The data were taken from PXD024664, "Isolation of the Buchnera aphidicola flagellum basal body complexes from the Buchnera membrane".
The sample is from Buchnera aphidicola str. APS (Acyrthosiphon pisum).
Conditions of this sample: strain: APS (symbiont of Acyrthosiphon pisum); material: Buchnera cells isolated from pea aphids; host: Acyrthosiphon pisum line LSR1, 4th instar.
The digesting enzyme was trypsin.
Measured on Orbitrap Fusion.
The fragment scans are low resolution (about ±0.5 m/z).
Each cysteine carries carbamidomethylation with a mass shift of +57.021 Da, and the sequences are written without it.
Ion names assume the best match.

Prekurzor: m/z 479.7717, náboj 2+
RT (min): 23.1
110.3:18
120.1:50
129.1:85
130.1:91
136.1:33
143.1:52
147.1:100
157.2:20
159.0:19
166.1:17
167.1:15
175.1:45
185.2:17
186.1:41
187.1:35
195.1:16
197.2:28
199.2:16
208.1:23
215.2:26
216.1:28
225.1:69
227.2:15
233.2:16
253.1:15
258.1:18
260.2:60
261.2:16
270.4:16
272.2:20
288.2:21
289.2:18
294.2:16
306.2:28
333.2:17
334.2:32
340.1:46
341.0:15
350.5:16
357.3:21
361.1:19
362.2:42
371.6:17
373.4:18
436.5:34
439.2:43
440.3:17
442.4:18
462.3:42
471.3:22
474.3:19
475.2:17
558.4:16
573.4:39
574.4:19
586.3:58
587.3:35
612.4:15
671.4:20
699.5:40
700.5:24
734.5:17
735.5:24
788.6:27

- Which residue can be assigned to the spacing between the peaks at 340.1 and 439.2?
  Delta = 99.1; match: valine (V) (residue mass 99.1).

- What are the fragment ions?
  - y(1), 147.1
- y(1)-H2O, 129.1
- b(2), 225.1
- y(2), 260.2
- b(5), 586.3
- imm. F, 120.1
- b(3), 340.1
- b(4), 439.2
- b(6), 699.5
- y(7)^2, 436.5
- a(2), 197.2
- a(6), 671.4
- y(3), 373.4
- y(6), 734.5
- b(4) iso1, 440.3

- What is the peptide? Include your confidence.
  SHDVFLIK
Assignment confidence: 99%
Lower-ranked matches: none close

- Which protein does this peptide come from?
  5'-methylthioadenosine/S-adenosylhomocysteine nucleosidase (mtnN, P57306), residues 40 to 47.